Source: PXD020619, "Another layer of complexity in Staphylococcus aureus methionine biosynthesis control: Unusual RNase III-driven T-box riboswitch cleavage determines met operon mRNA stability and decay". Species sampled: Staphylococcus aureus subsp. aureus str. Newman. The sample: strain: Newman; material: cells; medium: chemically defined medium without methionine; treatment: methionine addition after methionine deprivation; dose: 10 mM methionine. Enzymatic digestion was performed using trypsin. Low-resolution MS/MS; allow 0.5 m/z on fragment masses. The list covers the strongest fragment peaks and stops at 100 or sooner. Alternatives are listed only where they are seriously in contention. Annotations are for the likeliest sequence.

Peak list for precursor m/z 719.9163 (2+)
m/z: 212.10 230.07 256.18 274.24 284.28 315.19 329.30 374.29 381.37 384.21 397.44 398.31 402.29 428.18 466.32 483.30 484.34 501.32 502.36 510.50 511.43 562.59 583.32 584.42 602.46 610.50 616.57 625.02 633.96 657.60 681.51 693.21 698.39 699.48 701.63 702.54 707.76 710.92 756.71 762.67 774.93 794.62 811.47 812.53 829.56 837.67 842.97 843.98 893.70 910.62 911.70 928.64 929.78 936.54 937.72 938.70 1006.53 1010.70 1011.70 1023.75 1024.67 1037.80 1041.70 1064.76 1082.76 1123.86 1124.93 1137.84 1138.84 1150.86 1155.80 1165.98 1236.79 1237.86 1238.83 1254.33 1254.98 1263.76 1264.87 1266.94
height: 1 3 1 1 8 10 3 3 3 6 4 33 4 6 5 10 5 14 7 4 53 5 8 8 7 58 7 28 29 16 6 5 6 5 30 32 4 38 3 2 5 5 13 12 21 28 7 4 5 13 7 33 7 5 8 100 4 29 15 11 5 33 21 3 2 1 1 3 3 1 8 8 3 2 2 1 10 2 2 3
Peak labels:
284.28 y2
398.31 y3
511.43 y4
610.50 y5
837.67 y7
938.70 y8
1037.80 y9
583.32 y10++
1266.94 y11
633.96 y11++
274.24 b3
402.29 b4
501.32 b5
602.46 b6
829.56 b8
928.64 b9
1041.70 b10
1155.80 b11
1254.98 b12
381.37 y3-NH3
625.02 y11-H2O++
384.21 b4-H2O
483.30 b5-H2O
698.39 b7-H2O
811.47 b8-H2O
910.62 b9-H2O
1023.75 b10-H2O
1137.84 b11-H2O
1236.79 b12-H2O
374.29 a4
710.92 p-H2O++
929.78 b9 iso1
Suggested sequence: TATQVTNIVLNVR(+10)
Match confidence: 0.99
Elemental formula: C55[13C]6H109N15[15N]4O20; Matched intensity: 66%; Bonds covered: 10 of 12; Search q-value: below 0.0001; Source protein: Bleomycin resistance protein (NWMN_2420, A0A0H3KF41); Residues the ladder does not order: T1-A2, N7-I8